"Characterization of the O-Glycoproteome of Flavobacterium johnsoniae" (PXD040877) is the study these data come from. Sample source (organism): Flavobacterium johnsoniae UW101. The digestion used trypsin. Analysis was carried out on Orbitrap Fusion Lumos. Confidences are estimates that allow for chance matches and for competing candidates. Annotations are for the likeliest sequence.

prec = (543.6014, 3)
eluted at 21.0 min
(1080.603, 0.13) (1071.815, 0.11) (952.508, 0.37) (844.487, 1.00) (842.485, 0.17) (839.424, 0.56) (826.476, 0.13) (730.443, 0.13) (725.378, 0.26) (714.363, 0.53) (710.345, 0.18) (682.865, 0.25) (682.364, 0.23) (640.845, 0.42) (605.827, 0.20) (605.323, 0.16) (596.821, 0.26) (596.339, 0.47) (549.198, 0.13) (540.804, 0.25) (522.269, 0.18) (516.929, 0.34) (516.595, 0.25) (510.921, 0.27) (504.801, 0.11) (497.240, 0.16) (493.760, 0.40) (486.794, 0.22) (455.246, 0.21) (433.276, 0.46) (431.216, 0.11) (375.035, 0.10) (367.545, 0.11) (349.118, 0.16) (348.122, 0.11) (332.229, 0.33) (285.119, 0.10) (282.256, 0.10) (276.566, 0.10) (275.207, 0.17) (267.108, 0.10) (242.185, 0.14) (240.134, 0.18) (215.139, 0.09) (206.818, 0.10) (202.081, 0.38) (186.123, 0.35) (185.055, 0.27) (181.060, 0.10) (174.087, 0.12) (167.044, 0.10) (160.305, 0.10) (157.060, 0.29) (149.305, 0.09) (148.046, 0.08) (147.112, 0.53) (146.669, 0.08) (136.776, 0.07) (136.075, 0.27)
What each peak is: 147.112 y1; 275.207 y2; 332.229 y3; 433.276 y4; 596.339 y5; 725.378 y6; 839.424 y7; 952.508 y8; 1080.603 y9; 540.804 y9++; 605.323 y10++; 640.845 y11++; 714.363 y12++; 202.081 b2; 349.118 b3; 549.198 b5; 682.364 y12-CH4SO++; 185.055 b2-NH3; 285.119 b3-CH4SO; 174.087 a2; 522.269 p-CH4SO+++; 186.123 GK internal; 242.185 KI internal; 348.122 M[Oxidation]AE internal; 136.075 immonium Y; 605.827 y10++ isotope; 682.865 y12-CH4SO++ isotope
Sequence: SNM[Oxidation]AEKINEYTGKK (prob. 99%)
Mods: oxidation on M3
Theoretical neutral mass: 1627.7876 Da
Precursor mass error: -3.2 ppm
Share of listed intensity explained: 56%
Backbone bonds with an ion: 12 of 13
Protein: Peptidase family M28 (Fjoh_0454, A5FMS1)
Location: 227-240